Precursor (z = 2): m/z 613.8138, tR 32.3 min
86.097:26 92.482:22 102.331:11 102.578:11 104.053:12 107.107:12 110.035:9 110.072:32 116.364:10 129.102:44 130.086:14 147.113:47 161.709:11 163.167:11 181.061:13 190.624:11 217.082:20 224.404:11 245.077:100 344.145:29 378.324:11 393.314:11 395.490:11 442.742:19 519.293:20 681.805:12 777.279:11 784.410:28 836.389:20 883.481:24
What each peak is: imm L/I at 86.097, imm M at 104.053, imm H at 110.072, y1-H2O at 129.102, y1-NH3 at 130.086, y1 at 147.113, a2 at 217.082, b2 at 245.077, b3 at 344.145, y5 at 519.293, y7 at 784.410, b8 at 836.389, y8 at 883.481
First choice: DEVVHQAGMLK [confident, 99%]
Mods: none | Chemical formula: C52H87N15O17S | Theoretical neutral mass: 1225.6125 Da | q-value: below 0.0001 | Protein match: Arp2/3 complex 34 kDa subunit (arpc2, A0A8C4FDQ0) | Protein positions: 107-117 | Protein's organism: Dicentrarchus labrax | Residues whose order the peaks leave open: D1-E2, H5-Q6, A7-G8, M9-L10

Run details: Biological source: Dicentrarchus labrax. Peptides were produced with trypsin as the protease. The data come from Q Exactive.